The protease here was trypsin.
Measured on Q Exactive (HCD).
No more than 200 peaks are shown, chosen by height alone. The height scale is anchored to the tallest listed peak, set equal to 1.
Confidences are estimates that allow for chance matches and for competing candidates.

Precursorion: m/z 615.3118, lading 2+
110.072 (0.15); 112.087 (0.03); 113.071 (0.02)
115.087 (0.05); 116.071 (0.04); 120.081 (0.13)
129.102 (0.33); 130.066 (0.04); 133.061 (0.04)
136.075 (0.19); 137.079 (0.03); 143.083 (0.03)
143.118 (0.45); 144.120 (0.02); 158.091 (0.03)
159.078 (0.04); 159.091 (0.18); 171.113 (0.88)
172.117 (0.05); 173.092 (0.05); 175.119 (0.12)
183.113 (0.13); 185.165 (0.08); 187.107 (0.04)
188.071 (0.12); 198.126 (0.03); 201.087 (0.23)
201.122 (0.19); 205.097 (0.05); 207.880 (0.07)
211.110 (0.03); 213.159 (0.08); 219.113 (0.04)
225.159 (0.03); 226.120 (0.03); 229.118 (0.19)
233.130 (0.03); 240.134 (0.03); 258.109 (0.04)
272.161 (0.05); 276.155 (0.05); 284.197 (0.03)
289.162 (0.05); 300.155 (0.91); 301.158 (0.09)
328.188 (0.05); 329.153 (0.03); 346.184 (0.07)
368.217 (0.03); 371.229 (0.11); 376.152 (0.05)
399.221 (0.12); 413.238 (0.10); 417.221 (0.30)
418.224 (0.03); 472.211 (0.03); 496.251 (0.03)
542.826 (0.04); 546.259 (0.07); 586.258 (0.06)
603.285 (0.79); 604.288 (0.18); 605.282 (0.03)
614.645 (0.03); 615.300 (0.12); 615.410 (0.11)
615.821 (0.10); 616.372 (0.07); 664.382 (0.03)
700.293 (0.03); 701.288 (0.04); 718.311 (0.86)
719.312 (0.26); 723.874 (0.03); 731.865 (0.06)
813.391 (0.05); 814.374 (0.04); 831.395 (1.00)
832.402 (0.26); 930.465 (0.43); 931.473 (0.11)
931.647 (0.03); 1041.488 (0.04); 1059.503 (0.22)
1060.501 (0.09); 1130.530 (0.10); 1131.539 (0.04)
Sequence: VAEVLDGEAGNR [high]
Molecular formula: C50H84N16O20; Theoretical neutral mass: 1228.6048 Da; Bonds covered: 10 of 11; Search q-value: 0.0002; Residues whose order the peaks leave open: V1-A2
Assigned peaks: 175.119 y1 | 289.162 y2 | 346.184 y3 | 417.221 y4 | 546.259 y5 | 603.285 y6 | 718.311 y7 | 831.395 y8 | 930.465 y9 | 1059.503 y10 | 171.113 b2 | 300.155 b3 | 399.221 b4 | 813.391 b8 | 158.091 y1-NH3 | 329.153 y3-NH3 | 586.258 y6-NH3 | 701.288 y7-NH3 | 814.374 y8-NH3 | 1041.488 y10-H2O | 143.118 a2 | 272.161 a3 | 371.229 a4 | 173.092 int(AE-CO) | 185.165 int(VL-CO) | 201.087 int(AE) | 201.122 int(EV-CO) | 211.110 int(EV-H2O) | 213.159 int(VL) | 229.118 int(EV) | 258.109 int(GEA) | 328.188 int(VLD) | 413.238 int(AEVL) | 112.087 R-NH3 immonium | 144.120 a2 13C | 172.117 b2 13C | 301.158 b3 13C | 418.224 y4 13C | 604.288 y6 13C | 719.312 y7 13C | 832.402 y8 13C | 931.473 y9 13C | 1060.501 y10 13C